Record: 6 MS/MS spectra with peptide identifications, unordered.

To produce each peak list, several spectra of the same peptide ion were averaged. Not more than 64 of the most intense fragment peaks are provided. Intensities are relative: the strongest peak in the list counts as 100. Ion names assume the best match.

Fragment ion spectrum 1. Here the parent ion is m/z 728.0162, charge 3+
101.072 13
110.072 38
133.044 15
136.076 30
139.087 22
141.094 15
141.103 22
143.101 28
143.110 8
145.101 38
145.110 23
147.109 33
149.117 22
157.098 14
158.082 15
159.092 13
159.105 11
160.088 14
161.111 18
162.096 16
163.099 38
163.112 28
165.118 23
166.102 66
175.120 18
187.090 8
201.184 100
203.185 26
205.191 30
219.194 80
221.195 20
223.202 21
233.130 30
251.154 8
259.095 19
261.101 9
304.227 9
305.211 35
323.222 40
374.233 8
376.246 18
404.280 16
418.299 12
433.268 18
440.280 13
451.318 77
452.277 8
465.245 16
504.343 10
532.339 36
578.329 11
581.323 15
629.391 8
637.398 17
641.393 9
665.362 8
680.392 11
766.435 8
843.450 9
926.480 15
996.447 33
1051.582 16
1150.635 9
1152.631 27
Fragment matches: 133.044 = Imm-C(cam), 136.076 = Imm-Y, 159.092 = Imm-W, 305.211 = whole tag, 451.318 = y1, 465.245 = b1, 578.329 = b2, 637.398 = y2, 665.362 = b3, 766.435 = y3, 926.480 = y4, 996.447 = b6
Peptide matches:
1) [+304.2054]-C[+57.0215]LSC[+57.0215]GNPYC[+57.0215]EWK[+304.2054] (prob. 99%)
Monoisotopic mass: 2181.0267 Da
Intensity explained: 19%
Cleavages seen: 8 of 11
Residues whose order the peaks leave open: C4-N6, P7-Y8

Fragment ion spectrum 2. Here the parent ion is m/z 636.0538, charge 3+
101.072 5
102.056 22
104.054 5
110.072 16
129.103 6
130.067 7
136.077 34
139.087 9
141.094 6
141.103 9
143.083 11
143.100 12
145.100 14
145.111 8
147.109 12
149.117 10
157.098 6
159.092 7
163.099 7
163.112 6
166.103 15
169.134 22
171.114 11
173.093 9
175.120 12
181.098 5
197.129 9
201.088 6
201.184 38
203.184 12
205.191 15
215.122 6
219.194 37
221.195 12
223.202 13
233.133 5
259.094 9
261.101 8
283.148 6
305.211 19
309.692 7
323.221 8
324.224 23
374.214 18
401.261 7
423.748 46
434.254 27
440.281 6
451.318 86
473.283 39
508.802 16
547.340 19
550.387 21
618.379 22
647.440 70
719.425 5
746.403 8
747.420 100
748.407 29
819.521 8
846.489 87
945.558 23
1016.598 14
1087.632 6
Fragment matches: 102.056 = Imm-E, 143.083 = int AA, 145.100 = int AT-CO, 169.134 = int PV-CO, 171.114 = int VA, 173.093 = int AT, 197.129 = int PV, 201.088 = int AE, 305.211 = whole tag, 324.224 = y3 2+, 401.261 = y5-H2O 2+, 434.254 = b1, 451.318 = y1, 547.340 = b2, 550.387 = y2, 618.379 = b3, 647.440 = y3, 719.425 = a4, 747.420 = b4, 819.521 = y5, 846.489 = b5, 945.558 = b6, 1016.598 = b7, 1087.632 = b8
Peptide matches:
1) [+304.2054]-ELAEVVAAATPVK[+304.2054] (prob. 99%)
Monoisotopic mass: 1905.1396 Da
Intensity explained: 54%
Cleavages seen: 11 of 12
Residues whose order the peaks leave open: A9-T10

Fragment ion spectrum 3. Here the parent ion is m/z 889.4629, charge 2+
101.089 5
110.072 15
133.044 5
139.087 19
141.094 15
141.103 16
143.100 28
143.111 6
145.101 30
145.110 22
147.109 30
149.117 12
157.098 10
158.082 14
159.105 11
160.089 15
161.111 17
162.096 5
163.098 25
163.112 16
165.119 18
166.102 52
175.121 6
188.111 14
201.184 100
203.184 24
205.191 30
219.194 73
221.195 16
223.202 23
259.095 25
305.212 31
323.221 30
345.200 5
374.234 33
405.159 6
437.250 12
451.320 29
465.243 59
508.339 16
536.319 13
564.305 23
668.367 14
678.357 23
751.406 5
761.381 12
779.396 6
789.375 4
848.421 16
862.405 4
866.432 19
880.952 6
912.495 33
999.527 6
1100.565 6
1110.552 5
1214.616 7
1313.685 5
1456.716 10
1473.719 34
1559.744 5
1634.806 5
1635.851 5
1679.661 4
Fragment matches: 133.044 = Imm-C(cam), 305.212 = whole tag, 405.159 = int PFC[+57.0215], 437.250 = a1, 451.320 = y1, 465.243 = b1, 508.339 = y2, 536.319 = a2, 564.305 = b2, 668.367 = y3, 678.357 = b3, 751.406 = a4, 761.381 = b4-H2O, 779.396 = b4, 848.421 = b5-H2O, 866.432 = b5, 880.952 = parent-NH3 2+, 912.495 = y5, 999.527 = y6, 1100.565 = y7, 1110.552 = b7, 1214.616 = y8, 1313.685 = y9
Peptide matches:
1) [+304.2054]-C[+57.0215]VNTSPFC[+57.0215]GK[+304.2054] (prob. 99%)
Monoisotopic mass: 1776.9112 Da
Intensity explained: 30%
Cleavages seen: 8 of 9
Residues whose order the peaks leave open: P6-F7

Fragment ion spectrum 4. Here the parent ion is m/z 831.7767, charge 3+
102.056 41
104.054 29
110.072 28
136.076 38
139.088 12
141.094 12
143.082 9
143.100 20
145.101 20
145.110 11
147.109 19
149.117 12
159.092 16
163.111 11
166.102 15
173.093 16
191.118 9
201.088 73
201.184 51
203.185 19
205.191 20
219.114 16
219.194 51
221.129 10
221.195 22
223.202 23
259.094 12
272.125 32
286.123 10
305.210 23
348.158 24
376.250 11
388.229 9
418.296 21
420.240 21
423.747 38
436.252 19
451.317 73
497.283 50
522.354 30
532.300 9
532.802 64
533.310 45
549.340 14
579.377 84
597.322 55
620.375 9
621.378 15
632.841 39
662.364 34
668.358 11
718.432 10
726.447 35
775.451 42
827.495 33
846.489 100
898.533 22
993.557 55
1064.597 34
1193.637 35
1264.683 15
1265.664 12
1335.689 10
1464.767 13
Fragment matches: 102.056 = Imm-E, 104.054 = Imm-M, 143.082 = int AA, 145.101 = int AT-CO, 173.093 = int AT, 191.118 = int AF-CO, 201.088 = int AE, 219.114 = int AF, 272.125 = int AEA, 305.210 = whole tag, 348.158 = int FAE, 418.296 = b1, 451.317 = y1, 522.354 = y2, 579.377 = y3, 662.364 = b3, 726.447 = y4, 775.451 = b4, 827.495 = y5, 846.489 = b5, 898.533 = y6, 993.557 = b6, 1064.597 = b7, 1193.637 = b8, 1264.683 = b9, 1464.767 = b11
Peptide matches:
1) [+304.2054]-IDEIAFAEAAEMATFGAK[+304.2054] (prob. 99%)
Monoisotopic mass: 2492.3082 Da
Intensity explained: 52%
Cleavages seen: 15 of 17
Residues whose order the peaks leave open: D2-E3, A10-E11

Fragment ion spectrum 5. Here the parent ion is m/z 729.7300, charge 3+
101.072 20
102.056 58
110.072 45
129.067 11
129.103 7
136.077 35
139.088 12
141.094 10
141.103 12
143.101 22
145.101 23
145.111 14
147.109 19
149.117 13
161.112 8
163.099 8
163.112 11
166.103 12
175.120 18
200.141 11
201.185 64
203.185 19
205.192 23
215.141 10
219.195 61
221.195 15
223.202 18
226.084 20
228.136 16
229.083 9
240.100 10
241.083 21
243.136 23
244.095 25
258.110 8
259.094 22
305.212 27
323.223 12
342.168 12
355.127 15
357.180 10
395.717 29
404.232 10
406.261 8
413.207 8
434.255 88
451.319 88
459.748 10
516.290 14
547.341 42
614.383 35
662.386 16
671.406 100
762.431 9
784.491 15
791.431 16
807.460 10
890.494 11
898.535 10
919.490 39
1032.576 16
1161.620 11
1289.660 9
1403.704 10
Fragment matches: 101.072 = Imm-Q, 102.056 = Imm-E, 136.077 = Imm-Y, 305.212 = whole tag, 357.180 = int LNE, 406.261 = a1, 434.255 = b1, 451.319 = y1, 547.341 = b2, 614.383 = y2, 671.406 = y3, 784.491 = y4, 898.535 = y5, 1289.660 = b8, 1403.704 = b9
Peptide matches:
1) [+304.2054]-ELNEQLEENLGYK[+304.2054] (prob. 99%)
Monoisotopic mass: 2186.1680 Da
Intensity explained: 39%
Cleavages seen: 7 of 12
Residues whose order the peaks leave open: N3-E8

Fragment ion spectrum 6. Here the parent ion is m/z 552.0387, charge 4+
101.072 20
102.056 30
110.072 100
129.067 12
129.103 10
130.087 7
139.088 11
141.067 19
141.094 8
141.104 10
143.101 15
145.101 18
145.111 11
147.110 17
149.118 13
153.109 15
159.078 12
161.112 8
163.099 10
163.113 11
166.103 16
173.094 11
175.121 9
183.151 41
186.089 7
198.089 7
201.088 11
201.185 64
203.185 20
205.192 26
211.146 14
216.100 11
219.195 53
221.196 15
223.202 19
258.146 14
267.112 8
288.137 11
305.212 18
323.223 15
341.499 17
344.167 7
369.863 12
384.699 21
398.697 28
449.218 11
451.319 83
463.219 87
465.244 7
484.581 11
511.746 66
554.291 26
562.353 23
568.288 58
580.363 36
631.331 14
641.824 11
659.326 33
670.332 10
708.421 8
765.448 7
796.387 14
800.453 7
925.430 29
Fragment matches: 101.072 = int GA-CO, 102.056 = Imm-E, 110.072 = Imm-H, 129.067 = int GA, 141.067 = int GT-H2O, 159.078 = int GT, 173.094 = int AE-CO, 183.151 = int PI-CO, 186.089 = int GGA, 198.089 = int GTG-H2O, 201.088 = int AE, 211.146 = int PI, 216.100 = int GTG, 267.112 = int HE, 305.212 = whole tag, 341.499 = b6 3+, 398.697 = b4 2+, 451.319 = y1, 463.219 = b5 2+, 465.244 = b1, 511.746 = b6 2+, 562.353 = y2-H2O, 568.288 = b7 2+, 580.363 = y2, 631.331 = a3, 641.824 = b8 2+, 659.326 = b3, 670.332 = b9 2+, 708.421 = y4, 765.448 = y5, 796.387 = b4, 925.430 = b5
Peptide matches:
1) [+304.2054]-C[+57.0215]GHHEPIFGTGGAEK[+304.2054] (prob. 99%)
Monoisotopic mass: 2204.1258 Da
Intensity explained: 62%
Cleavages seen: 12 of 14
Residues whose order the peaks leave open: G2-H3, G12-A13

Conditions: The material is from Escherichia coli. Fragmentation = HCD.